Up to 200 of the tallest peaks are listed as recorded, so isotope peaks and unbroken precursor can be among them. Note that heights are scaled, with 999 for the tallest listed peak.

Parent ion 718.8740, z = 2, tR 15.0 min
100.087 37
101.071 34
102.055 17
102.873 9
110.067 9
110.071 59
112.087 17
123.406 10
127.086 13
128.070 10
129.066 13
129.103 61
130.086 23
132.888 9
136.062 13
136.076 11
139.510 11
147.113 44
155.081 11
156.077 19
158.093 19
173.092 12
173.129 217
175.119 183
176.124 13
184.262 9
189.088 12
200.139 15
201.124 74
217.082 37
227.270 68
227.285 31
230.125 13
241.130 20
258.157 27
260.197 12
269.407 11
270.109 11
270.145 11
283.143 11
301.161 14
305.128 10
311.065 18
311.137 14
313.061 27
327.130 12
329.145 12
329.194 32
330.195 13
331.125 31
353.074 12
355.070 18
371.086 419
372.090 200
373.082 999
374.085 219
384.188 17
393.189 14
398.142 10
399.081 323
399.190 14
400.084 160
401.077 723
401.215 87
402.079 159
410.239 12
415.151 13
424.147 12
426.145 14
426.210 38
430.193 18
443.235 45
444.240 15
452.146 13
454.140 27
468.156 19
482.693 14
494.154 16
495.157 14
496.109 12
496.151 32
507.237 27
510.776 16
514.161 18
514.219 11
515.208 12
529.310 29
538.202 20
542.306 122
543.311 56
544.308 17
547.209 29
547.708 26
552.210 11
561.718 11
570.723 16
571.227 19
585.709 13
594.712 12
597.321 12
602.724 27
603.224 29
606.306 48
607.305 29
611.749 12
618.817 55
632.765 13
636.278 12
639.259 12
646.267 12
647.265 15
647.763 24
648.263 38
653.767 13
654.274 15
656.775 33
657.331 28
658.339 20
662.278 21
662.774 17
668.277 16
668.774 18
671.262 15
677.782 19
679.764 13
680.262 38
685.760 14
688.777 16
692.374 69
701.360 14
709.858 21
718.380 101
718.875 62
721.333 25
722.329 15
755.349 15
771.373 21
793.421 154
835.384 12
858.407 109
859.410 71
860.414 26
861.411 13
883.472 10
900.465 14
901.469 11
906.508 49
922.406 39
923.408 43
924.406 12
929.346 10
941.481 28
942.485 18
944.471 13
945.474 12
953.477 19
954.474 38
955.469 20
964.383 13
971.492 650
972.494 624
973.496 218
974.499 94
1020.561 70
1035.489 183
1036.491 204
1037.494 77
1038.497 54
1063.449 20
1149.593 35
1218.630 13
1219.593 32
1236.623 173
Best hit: TVSENLTYKPER [very strong, 99%]
Chemical formula: C62H101N17O22 | Error: +1.9 ppm | Bonds covered: 9 of 11 | Termini: one end was not made by the enzyme | Order not shown by the fragments: T1-V2, P10-E11
Identified fragments: 102.06 (immonium E), 112.09 (immonium R-NH3), 136.08 (immonium Y), 158.09 (y1-NH3), 173.13 (a2), 175.12 (y1), 176.12 (y1 13C), 201.12 (b2), 270.15 (b3-H2O), 384.19 (y3-NH3), 399.19 (b4-H2O), 401.22 (y3), 510.78 (y8 2+), 514.22 (b5-NH3), 529.31 (y4), 618.82 (y10 2+), 692.37 (y5), 718.88 (precursor 2+), 793.42 (y6), 906.51 (y7), 1149.59 (y9), 1219.59 (y10-NH3), 1236.62 (y10)

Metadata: Peptides were generated by digestion with trypsin. Fragmented using HCD.